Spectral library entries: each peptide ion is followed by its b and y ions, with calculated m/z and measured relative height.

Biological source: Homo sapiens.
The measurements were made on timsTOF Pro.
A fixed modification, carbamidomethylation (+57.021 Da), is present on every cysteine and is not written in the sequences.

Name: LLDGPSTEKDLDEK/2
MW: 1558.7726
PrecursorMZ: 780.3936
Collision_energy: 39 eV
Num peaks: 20
276.155 999 y2
342.202 945 b3
391.182 648 y3
399.224 891 b4
496.277 675 b5
504.266 797 y4
619.293 729 y5
684.356 338 b7
747.388 297 y6
813.399 310 b8
876.431 702 y7
941.494 540 b9
977.479 432 y8
1056.521 189 b10
1064.511 135 y9
1161.563 594 y10
1169.605 770 b11
1218.585 621 y11
1284.632 756 b12
1333.612 162 y12

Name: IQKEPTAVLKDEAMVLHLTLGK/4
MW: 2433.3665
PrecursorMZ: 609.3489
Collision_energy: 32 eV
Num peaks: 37
204.134 153 y2
242.150 153 b2
317.218 570 y3
334.708 558 y6²⁺
349.198 723 b6²⁺
370.245 251 b3
384.716 392 b7²⁺
391.250 815 y7²⁺
418.266 999 y4
434.250 300 b8²⁺
490.792 282 b9²⁺
499.287 208 b4
506.305 779 y9²⁺
531.350 668 y5
606.344 264 y11²⁺
612.353 380 b11²⁺
663.858 153 y12²⁺
668.409 711 y6
697.388 227 b6
712.393 313 b13²⁺
727.905 270 y13²⁺
768.425 288 b7
777.913 423 b14²⁺
781.493 791 y7
784.447 331 y14²⁺
827.448 251 b15²⁺
833.982 417 y15²⁺
867.493 251 b8
869.500 288 y16²⁺
880.561 502 y8
920.024 398 y17²⁺
968.550 300 y18²⁺
1011.602 61 y9
1033.072 325 y19²⁺
1082.639 147 y10
1211.682 202 y11
1326.709 368 y12

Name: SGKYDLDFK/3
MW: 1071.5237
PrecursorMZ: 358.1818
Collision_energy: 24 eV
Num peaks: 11
273.156 342 b3
294.181 999 y2
319.163 64 y5²⁺
409.208 363 y3
436.219 588 b4
493.253 443 y8²⁺
522.292 107 y4
551.246 118 b5
637.319 246 y5
779.357 59 b7
800.383 53 y6

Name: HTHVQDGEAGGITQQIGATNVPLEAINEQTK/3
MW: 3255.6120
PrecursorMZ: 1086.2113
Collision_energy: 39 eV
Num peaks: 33
376.173 196 b3
475.241 382 b4
505.262 382 y4
545.239 333 b11²⁺
571.806 353 y10²⁺
603.300 98 b5
619.305 274 y5
621.340 627 y11²⁺
716.334 343 b14²⁺
718.327 646 b6
732.389 372 y6
775.348 441 b7
780.363 627 b15²⁺
792.915 470 y15²⁺
803.426 646 y7
836.906 920 b16²⁺
865.416 617 b17²⁺
900.935 304 b18²⁺
932.468 568 y8
951.459 108 b19²⁺
975.428 118 b9
1008.480 264 b20²⁺
1028.039 490 y19²⁺
1058.014 999 b21²⁺
1106.541 206 b22²⁺
1142.605 362 y10
1163.083 500 b23²⁺
1227.604 450 b24²⁺
1241.674 255 y11
1263.123 803 b25²⁺
1376.686 656 b27²⁺
1555.760 480 b30²⁺
1697.907 323 y16